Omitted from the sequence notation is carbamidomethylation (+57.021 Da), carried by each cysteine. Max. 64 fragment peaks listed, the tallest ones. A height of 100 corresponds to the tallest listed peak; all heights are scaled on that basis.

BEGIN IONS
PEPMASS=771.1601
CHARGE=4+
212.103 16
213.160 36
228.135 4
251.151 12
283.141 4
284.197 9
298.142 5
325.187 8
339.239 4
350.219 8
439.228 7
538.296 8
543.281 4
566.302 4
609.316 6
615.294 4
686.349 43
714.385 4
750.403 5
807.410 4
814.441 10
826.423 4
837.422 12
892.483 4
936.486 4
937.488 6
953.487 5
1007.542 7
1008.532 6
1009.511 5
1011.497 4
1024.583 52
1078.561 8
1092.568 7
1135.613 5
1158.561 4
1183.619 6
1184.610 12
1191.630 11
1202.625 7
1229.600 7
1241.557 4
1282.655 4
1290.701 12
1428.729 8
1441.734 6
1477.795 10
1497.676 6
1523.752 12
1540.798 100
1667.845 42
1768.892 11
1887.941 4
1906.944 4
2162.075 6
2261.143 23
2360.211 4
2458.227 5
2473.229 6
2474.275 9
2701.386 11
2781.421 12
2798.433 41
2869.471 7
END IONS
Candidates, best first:
- LVAPNLNVVQQHTPEAMSQPLKPENAQK (99%)
PTMs: none | Elemental formula: C134H221N39O42S | Backbone bonds with an ion: 13 of 27 | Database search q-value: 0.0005 | Protein match: Penicillin-binding protein A (pbpA3, A0ABY3Z368) | Precursor neutral mass: 3080.611 Da | Stretches of unproven order: L1-V2, N5-N7, P14-Q19, P20-L21, P23-A26, Q27-K28
Peak labels: int(PN) (212.103) | b2 (213.160) | int(NL) (228.135) | int(APN) (283.141) | b3 (284.197) | int(PEA) (298.142) | int(PNL) (325.187) | int(PLK) (339.239) | int(PNLN) (439.228) | y6 (686.349) | y7 (814.441) | b26^3 (936.486) | y17^2 (953.487) | y9 (1024.583) | y10-NH3 (1135.613) | y15 (1667.845) | y16 (1768.892) | y17-H2O (1887.941) | y19 (2162.075) | y20 (2261.143) | y21 (2360.211) | y24 (2701.386) | y25-NH3 (2781.421) | y25 (2798.433) | y26 (2869.471)

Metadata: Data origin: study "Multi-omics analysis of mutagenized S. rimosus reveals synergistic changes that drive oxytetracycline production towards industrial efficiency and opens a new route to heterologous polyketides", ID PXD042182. This sample is of Streptomyces rimosus subsp. rimosus origin. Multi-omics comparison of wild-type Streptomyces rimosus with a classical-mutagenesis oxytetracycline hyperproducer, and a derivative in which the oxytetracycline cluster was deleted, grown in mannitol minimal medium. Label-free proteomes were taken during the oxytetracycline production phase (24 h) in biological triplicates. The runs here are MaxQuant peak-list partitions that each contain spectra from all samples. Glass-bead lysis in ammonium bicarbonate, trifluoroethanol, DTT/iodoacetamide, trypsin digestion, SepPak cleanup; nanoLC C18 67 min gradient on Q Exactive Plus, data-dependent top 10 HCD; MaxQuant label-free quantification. Sample details: material: cells. Peptides were generated by digestion with trypsin. Fragment peaks have been charge-reduced to 1+ wherever their charge could be determined.